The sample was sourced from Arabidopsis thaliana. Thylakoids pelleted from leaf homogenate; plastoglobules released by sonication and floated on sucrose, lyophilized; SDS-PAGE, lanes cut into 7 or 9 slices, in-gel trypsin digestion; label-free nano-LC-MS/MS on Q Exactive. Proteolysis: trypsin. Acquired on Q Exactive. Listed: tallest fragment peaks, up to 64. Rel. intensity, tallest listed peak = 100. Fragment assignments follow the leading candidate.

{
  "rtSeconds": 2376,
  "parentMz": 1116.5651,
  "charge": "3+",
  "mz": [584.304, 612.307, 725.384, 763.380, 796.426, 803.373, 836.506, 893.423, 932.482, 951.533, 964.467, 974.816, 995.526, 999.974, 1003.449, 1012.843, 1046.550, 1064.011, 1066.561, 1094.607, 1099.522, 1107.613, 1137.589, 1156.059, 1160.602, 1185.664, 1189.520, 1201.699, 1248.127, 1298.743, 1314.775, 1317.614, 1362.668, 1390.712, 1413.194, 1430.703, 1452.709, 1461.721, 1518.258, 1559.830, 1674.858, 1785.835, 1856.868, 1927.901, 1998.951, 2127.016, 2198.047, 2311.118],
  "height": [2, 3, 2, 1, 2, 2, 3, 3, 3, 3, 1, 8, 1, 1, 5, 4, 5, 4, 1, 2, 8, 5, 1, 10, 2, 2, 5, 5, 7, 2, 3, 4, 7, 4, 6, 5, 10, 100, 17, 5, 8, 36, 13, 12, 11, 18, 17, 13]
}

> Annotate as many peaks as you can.
803.373 y(8); 1003.449 y(10) +AE; 1189.520 y(12) +AD; 1317.614 y(13) +K; 1430.703 y(14) +I; 1785.835 y(17) +PEE; 893.423 y(17)^2; 1856.868 y(18) +A; 1927.901 y(19) +A; 964.467 y(19)^2; 1998.951 y(20) +A; 999.974 y(20)^2; 2127.016 y(22) +GA; 1064.011 y(22)^2; 2198.047 y(23) +A; 1099.522 y(23)^2; 2311.118 y(24) +I; 1156.059 y(24)^2; 1248.127 y(26)^2 +AI; 1362.668 y(29)^2 +GGD; 1413.194 y(30)^2 +T; 1461.721 y(31)^2 +P; 1518.258 y(32)^2 +L; 1452.709 y(31)-H2O^2

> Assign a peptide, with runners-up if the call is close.
1. NVVLPTGGDAIIAGAAAAPEEIKADAENGEAGEAR (99%)

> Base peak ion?
Assignment for m/z 1461.721: y(31)^2, i.e. the last 31 residues (PTGGDAIIAGAAAAPEEIKADAENGEAGEAR), charge 2+.